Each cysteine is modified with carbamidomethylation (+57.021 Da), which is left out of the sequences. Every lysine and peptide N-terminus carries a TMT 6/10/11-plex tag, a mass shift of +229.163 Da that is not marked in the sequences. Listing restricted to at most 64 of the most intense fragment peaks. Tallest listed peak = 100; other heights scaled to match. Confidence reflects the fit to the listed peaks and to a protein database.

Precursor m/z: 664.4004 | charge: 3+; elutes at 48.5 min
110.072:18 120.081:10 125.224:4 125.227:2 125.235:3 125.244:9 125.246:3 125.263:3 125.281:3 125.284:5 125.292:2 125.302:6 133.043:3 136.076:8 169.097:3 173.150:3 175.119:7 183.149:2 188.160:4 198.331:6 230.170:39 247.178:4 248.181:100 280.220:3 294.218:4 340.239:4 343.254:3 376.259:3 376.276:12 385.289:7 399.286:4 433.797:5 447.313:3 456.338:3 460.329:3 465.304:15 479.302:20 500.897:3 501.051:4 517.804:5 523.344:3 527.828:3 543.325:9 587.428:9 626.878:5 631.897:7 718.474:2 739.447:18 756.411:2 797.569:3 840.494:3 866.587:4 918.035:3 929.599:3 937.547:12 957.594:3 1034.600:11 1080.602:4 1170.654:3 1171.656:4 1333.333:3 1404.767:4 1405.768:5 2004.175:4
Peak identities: 175.12: y_1 +R; 543.33: y_5; 739.45: y_7 +PV; 840.49: y_8 +T; 937.55: y_9 +P; 1034.60: y_10 +P; 517.80: y_10^2; 1404.77: y_13 +PLC; 587.43: b_1 +K; 294.22: b_1^2; 797.57: b_3 +PL; 399.29: b_3^2; 957.59: b_4 +C; 479.30: b_4^2; 527.83: b_5^2 +P; 626.88: b_7^2 +PT; 929.60: a_4; 133.04: immonium C(cam); 230.17: whole tag; 1405.77: y_13 isotope
Leading candidate: KPLCPPTPVPAISR - 99%
Modifications: only the fixed ones; Molecular formula: C85[13C]8H157N21[15N]2O22S; Residues the ladder does not order: P2-L3, P8-V9, P10-S13

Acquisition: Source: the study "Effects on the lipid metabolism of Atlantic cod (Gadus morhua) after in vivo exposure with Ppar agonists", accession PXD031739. Species sampled: Gadus morhua. Conditions of this sample: material: liver. Enzyme: trypsin. Note that the data were acquired on Q Exactive with HCD fragmentation.